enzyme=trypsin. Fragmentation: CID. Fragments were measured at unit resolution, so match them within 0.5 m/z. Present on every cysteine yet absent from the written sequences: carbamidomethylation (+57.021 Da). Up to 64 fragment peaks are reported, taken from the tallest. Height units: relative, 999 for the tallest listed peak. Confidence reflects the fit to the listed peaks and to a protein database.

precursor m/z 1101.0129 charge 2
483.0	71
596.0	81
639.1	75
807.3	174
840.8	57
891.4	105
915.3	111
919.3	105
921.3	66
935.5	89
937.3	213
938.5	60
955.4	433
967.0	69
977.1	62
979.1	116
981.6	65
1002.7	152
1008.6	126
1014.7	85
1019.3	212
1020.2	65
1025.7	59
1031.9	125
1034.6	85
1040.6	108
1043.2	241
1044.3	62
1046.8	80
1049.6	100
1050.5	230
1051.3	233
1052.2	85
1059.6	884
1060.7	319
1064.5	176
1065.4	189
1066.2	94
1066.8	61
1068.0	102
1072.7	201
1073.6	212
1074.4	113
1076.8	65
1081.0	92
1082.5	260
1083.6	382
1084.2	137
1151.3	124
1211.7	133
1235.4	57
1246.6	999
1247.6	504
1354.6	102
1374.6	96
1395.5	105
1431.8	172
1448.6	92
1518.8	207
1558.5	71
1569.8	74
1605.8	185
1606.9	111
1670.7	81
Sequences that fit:
1) DGYM(ox)ISSGQPVNEYIDAAVR (0.99)
PTMs: oxidation on M4; Precursor error: +0.3 ppm; Bond coverage: 7 of 19; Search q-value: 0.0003; Residues the ladder does not order: D1-I5, G8-Q9, P10-V11, N12-E13, Y14-I15, D16-R20
Peaks accounted for:
483.0	71 [unknown]
596.0	81 [unknown]
639.1	75 [unknown]
807.3	174 [y7]
840.8	57 [unknown]
891.4	105 [unknown]
915.3	111 [unknown]
919.3	105 [unknown]
921.3	66 [unknown]
935.5	89 [unknown]
937.3	213 [b9-H2O]
938.5	60 [b9-NH3]
955.4	433 [b9]
967.0	69 [unknown]
977.1	62 [unknown]
979.1	116 [unknown]
981.6	65 [unknown]
1002.7	152 [unknown]
1008.6	126 [unknown]
1014.7	85 [unknown]
1019.3	212 [unknown]
1020.2	65 [unknown]
1025.7	59 [unknown]
1031.9	125 [unknown]
1034.6	85 [y19-H2O^2+ or b10-H2O]
1040.6	108 [unknown]
1043.2	241 [unknown]
1044.3	62 [unknown]
1046.8	80 [unknown]
1049.6	100 [unknown]
1050.5	230 [y9]
1051.3	233 [unknown]
1052.2	85 [unknown]
1059.6	884 [unknown]
1060.7	319 [unknown]
1064.5	176 [unknown]
1065.4	189 [unknown]
1066.2	94 [unknown]
1066.8	61 [unknown]
1068.0	102 [unknown]
1072.7	201 [unknown]
1073.6	212 [unknown]
1074.4	113 [unknown]
1076.8	65 [unknown]
1081.0	92 [unknown]
1082.5	260 [unknown]
1083.6	382 [unknown]
1084.2	137 [unknown]
1151.3	124 [unknown]
1211.7	133 [unknown]
1235.4	57 [unknown]
1246.6	999 [y11]
1247.6	504 [y11 isotope]
1354.6	102 [unknown]
1374.6	96 [unknown]
1395.5	105 [unknown]
1431.8	172 [y13]
1448.6	92 [unknown]
1518.8	207 [y14]
1558.5	71 [unknown]
1569.8	74 [unknown]
1605.8	185 [y15]
1606.9	111 [y15 isotope]
1670.7	81 [b15]